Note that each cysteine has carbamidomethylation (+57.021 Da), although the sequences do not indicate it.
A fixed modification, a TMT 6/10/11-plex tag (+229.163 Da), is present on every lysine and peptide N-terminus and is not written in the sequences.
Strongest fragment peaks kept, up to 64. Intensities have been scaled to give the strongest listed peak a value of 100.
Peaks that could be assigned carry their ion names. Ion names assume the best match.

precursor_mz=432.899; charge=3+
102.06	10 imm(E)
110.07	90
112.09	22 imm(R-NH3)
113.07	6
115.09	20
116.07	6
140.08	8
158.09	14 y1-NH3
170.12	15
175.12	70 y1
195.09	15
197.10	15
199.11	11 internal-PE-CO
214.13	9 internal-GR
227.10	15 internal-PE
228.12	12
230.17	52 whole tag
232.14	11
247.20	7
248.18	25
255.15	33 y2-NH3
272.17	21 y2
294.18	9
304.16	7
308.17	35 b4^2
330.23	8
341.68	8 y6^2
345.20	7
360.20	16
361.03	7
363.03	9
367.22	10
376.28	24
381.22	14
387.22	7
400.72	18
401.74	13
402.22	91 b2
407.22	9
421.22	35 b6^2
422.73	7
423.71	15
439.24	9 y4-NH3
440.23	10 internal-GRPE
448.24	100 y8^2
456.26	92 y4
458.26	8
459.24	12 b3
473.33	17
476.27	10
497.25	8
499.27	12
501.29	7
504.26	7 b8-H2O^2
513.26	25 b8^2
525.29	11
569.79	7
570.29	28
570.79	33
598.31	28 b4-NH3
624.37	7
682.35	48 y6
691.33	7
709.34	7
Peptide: GDGRPEPSPR
Assignment confidence: high, 98%
Modified residues: only the fixed ones
Calculated monoisotopic mass: 1295.6785 Da
Cleavages seen: 6 of 9
Organism: Rattus norvegicus
Neutral mass: 1295.675 Da
Specificity: one end was not made by the enzyme

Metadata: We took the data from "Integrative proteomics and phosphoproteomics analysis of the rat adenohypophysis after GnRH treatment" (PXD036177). The sample originates from Rattus norvegicus. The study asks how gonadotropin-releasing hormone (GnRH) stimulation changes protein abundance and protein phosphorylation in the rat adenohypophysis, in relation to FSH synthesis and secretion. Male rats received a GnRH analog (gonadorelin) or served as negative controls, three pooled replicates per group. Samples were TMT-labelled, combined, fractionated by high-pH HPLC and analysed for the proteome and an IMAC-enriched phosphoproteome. Experimental condition: material: adenohypophysis; multiplexed conditions: negative control and GnRH (gonadorelin) treated. Enzymatic digestion was performed using trypsin. The measurements used Q Exactive HF as the mass spectrometer and HCD for fragmentation.